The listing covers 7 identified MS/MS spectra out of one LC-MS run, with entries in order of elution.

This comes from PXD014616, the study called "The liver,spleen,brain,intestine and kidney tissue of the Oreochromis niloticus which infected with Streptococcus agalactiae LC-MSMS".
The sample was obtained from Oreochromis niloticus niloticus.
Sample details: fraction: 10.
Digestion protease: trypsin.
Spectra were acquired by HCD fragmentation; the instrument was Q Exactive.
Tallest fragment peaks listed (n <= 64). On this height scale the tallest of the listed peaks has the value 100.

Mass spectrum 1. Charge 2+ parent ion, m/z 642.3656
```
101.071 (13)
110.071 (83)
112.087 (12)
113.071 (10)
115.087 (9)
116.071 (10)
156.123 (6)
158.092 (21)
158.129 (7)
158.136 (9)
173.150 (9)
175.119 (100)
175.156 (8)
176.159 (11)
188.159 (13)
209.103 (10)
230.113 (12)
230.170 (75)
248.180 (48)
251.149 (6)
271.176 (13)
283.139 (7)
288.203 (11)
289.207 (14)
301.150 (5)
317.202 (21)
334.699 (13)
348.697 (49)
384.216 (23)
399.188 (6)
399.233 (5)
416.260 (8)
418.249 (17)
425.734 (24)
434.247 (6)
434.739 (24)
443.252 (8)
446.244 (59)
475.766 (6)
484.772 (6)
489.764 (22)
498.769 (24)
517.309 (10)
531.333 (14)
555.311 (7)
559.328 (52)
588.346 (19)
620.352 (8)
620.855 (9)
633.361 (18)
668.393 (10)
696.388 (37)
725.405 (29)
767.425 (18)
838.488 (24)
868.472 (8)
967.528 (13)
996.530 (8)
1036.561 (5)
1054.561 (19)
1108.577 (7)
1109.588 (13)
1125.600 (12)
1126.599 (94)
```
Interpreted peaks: immonium Q at 101.07, immonium H at 110.07, immonium R-17 at 112.09, y_1-17 at 158.09, y_1 at 175.12, internal-HA at 209.10, internal-TQ at 230.11, cleaved tag at 230.17, internal-LH at 251.15, y_2-17 at 271.18, internal-ATQ-18 at 283.14, y_2 at 288.20, a_1 at 289.21, internal-ATQ at 301.15, b_1 at 317.20, b_4^2 at 348.70, b_5^2 at 384.22, y_3-17 at 399.23, y_3 at 416.26, a_2 at 418.25, b_6-18^2 at 425.73, b_6^2 at 434.74, b_2 at 446.24, b_7-18^2 at 489.76, b_7^2 at 498.77, y_4 at 517.31, a_3 at 531.33, b_8^2 at 555.31, b_3 at 559.33, y_5 at 588.35, precursor-18^2 at 633.36, a_4 at 668.39, b_4 at 696.39, y_6 at 725.41, b_5 at 767.43, y_7 at 838.49, b_6 at 868.47, y_8 at 967.53, b_7 at 996.53
First choice: [+229.1629]-SELHATQLR
Probability: 99%

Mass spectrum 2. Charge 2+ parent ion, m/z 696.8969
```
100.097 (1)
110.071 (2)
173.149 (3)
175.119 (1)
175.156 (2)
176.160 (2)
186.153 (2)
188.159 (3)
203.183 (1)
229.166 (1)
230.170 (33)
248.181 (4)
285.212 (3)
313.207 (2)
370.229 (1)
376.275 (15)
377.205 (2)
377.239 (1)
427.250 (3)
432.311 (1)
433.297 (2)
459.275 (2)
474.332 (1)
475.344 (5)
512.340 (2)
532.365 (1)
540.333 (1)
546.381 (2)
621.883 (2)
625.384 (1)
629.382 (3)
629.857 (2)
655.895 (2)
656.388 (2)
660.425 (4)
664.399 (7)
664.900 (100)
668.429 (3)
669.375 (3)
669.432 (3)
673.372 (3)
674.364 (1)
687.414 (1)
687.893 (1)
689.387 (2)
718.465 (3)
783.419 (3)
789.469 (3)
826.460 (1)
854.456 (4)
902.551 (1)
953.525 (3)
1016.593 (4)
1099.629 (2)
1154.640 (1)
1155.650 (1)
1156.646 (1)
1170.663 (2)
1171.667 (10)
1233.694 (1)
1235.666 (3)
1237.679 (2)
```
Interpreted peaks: cleaved tag at 230.17, b_2-64 at 370.23, y_1 at 376.28, b_1 at 377.21, b_3-64 at 427.25, y_2 at 475.34, b_4-64 at 540.33, y_3 at 546.38, y_4 at 660.43, precursor-64^2 at 664.90, b_5-64 at 669.38, precursor-18^2 at 687.89, b_6-64 at 783.42, y_5 at 789.47, b_7-64 at 854.46, y_6 at 902.55, b_8-64 at 953.53, y_8 at 1016.59
First choice: [+229.1629]-M[+15.9949]GGLENAVK[+229.1629]
Probability: 90%

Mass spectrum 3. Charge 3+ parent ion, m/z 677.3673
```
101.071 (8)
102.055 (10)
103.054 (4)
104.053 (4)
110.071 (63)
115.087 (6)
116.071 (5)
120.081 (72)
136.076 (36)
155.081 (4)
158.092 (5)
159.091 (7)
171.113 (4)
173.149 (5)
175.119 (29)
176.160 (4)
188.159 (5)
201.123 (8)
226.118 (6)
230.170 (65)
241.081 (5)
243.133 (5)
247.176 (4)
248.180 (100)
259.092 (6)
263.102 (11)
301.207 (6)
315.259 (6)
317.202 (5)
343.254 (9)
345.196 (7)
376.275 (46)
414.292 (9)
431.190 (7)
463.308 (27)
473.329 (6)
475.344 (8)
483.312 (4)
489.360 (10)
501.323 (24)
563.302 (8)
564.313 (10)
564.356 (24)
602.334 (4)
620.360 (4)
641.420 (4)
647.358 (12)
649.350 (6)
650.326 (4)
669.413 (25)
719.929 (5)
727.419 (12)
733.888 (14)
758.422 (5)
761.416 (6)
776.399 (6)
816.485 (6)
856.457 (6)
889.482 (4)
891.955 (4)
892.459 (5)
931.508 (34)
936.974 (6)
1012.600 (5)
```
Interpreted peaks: immonium E at 102.06, immonium F at 120.08, immonium Y at 136.08, cleaved tag at 230.17, b_1 at 301.21, y_1 at 376.28, b_2 at 414.29, internal-PAFD at 431.19, y_2 at 463.31, a_3 at 473.33, b_3-18 at 483.31, b_3 at 501.32, y_3 at 564.36, a_5 at 641.42, b_5 at 669.41, y_4 at 727.42, b_6 at 816.49, y_5 at 856.46, b_7 at 931.51
First choice: [+229.1629]-ALSPAFDLEEYTSK[+229.1629] with an M+1 precursor
Probability: 99%

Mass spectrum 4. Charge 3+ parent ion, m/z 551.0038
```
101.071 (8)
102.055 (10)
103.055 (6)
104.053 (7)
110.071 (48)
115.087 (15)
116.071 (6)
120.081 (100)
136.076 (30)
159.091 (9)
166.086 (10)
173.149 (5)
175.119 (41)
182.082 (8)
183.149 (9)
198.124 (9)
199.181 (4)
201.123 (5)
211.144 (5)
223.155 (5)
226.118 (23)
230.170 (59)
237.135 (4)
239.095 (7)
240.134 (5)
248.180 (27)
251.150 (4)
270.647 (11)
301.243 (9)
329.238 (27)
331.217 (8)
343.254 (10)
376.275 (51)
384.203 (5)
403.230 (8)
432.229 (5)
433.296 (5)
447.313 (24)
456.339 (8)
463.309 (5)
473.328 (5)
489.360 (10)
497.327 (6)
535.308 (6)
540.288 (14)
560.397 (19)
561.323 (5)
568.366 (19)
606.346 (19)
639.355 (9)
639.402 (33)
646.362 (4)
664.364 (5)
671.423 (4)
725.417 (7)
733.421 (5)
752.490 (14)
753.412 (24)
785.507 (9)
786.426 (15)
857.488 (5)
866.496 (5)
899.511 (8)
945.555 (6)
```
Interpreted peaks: immonium H at 110.07, immonium F at 120.08, y_1 at 175.12, cleaved tag at 230.17, internal-PAA at 240.13, y_4^2 at 270.65, a_1 at 301.24, b_1 at 329.24, internal-FVH at 384.20, y_3 at 403.23, b_3 at 497.33, y_4 at 540.29, b_4 at 568.37, y_5 at 639.36, b_5 at 639.40, b_6 at 752.49, y_6 at 786.43, y_7 at 899.51
First choice: [+229.1629]-VPAAALLFVHIDR
Probability: 99%

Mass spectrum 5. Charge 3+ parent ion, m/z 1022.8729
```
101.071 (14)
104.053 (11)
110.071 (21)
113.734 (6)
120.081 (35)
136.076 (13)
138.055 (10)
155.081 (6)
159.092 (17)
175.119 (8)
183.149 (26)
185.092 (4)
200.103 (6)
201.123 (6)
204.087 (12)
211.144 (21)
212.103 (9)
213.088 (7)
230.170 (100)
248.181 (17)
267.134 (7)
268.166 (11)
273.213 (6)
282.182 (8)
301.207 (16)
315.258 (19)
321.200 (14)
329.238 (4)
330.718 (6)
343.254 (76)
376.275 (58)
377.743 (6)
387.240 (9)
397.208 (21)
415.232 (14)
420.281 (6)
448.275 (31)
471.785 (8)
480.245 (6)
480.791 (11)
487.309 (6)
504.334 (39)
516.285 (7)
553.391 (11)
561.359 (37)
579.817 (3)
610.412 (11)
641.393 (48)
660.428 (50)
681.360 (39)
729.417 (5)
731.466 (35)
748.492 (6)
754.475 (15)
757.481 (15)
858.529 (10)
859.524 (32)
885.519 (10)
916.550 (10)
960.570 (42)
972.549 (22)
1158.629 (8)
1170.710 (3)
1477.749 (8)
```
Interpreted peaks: immonium Q at 101.07, immonium M at 104.05, immonium H at 110.07, immonium F at 120.08, immonium W at 159.09, internal-PL-28 at 183.15, internal-AQ at 200.10, internal-PL at 211.14, cleaved tag at 230.17, a_1 at 273.21, internal-PLA at 282.18, b_1 at 301.21, y_3^2 at 321.20, y_1 at 376.28, y_4^2 at 377.74, internal-PLAD at 397.21, a_2 at 420.28, b_2 at 448.28, y_2-17 at 487.31, y_2 at 504.33, b_3 at 561.36, y_7^2 at 579.82, y_3 at 641.39, b_4 at 660.43, b_5 at 731.47, y_4 at 754.48, b_6 at 859.52, y_5 at 885.52, b_7 at 960.57, y_6 at 972.55, y_7 at 1158.63, b_9 at 1170.71, y_10 at 1477.75
First choice: [+229.1629]-AFIVAQTPLADTMGDFWSMIHQK[+229.1629] with an M+1 precursor
Probability: 99%

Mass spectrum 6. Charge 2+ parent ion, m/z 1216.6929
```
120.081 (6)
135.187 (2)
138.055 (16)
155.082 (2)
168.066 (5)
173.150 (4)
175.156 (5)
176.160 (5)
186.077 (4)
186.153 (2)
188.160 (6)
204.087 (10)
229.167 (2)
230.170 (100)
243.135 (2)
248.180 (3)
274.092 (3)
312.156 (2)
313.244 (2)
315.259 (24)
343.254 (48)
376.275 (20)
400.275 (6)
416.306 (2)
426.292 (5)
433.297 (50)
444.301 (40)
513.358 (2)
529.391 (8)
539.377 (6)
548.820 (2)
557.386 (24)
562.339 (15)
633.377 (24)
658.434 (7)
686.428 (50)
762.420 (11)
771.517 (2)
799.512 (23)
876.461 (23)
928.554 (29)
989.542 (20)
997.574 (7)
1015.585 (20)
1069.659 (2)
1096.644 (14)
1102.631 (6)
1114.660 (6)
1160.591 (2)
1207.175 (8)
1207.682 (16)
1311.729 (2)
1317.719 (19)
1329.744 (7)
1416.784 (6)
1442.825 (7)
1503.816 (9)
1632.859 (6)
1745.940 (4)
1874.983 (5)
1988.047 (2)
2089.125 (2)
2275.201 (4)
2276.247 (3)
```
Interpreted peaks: cleaved tag at 230.17, internal-IE at 243.14, a_1 at 315.26, b_1 at 343.25, y_1 at 376.28, a_2 at 416.31, b_2-18 at 426.29, y_2 at 433.30, b_2 at 444.30, a_3 at 529.39, b_3-18 at 539.38, b_3 at 557.39, y_3 at 562.34, y_4 at 633.38, a_4 at 658.43, b_4 at 686.43, y_5 at 762.42, a_5 at 771.52, b_5 at 799.51, y_6 at 876.46, b_6 at 928.55, y_7 at 989.54, b_7-18 at 997.57, b_7 at 1015.59, b_8-18 at 1096.64, y_8 at 1102.63, b_8 at 1114.66, precursor-18^2 at 1207.18, precursor-17^2 at 1207.68, b_10-18 at 1311.73, y_10 at 1317.72, b_10 at 1329.74, y_11 at 1416.78, b_11 at 1442.83, y_12 at 1503.82, y_13 at 1632.86, y_14 at 1745.94, y_15 at 1874.98, y_17 at 2089.13
First choice: [+229.1629]-ITIELESVTNLLNEAEGK[+229.1629] with an M+1 precursor
Probability: 99%

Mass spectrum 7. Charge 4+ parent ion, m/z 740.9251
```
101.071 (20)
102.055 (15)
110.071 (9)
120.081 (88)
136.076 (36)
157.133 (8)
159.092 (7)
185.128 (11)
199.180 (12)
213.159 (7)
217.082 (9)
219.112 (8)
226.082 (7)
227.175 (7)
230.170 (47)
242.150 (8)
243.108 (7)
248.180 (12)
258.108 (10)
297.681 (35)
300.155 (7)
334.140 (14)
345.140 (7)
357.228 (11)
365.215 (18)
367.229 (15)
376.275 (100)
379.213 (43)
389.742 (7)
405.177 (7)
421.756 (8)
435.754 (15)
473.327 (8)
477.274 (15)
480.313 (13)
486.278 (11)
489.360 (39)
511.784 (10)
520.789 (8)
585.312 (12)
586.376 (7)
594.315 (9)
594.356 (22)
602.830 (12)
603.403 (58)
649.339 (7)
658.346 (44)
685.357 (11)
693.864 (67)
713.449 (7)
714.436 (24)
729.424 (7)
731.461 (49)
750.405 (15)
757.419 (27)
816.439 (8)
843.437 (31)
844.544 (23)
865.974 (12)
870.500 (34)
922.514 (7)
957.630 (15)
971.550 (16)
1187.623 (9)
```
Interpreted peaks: immonium Q at 101.07, immonium E at 102.06, immonium H at 110.07, immonium F at 120.08, immonium Y at 136.08, internal-AL-28 at 157.13, internal-AL at 185.13, internal-LI-28 at 199.18, internal-VL at 213.16, internal-SE at 217.08, internal-FA at 219.11, internal-LI at 227.18, cleaved tag at 230.17, internal-IQ at 242.15, internal-QN at 243.11, internal-EQ at 258.11, b_3^2 at 297.68, internal-LAD at 300.16, internal-ADF at 334.14, internal-SEQ at 345.14, b_1 at 367.23, y_1 at 376.28, b_4^2 at 379.21, internal-ADFA at 405.18, b_5^2 at 435.75, b_6-18^2 at 477.27, b_2 at 480.31, b_6^2 at 486.28, y_2 at 489.36, b_7-18^2 at 520.79, b_8-18^2 at 585.31, y_3-17 at 586.38, b_8^2 at 594.32, b_3 at 594.36, y_3 at 603.40, b_9-18^2 at 649.34, b_9^2 at 658.35, b_10-17^2 at 685.36, b_10^2 at 693.86, y_4-18 at 713.45, y_4-17 at 714.44, a_4 at 729.42, y_4 at 731.46, b_11^2 at 750.41, b_4 at 757.42, b_13^2 at 843.44, y_5 at 844.54, b_5 at 870.50, y_6 at 957.63, b_6 at 971.55, b_8 at 1187.62
First choice: [+229.1629]-HLNYLTSEQALADFAVLIQNLK[+229.1629] with an M+1 precursor
Probability: 99%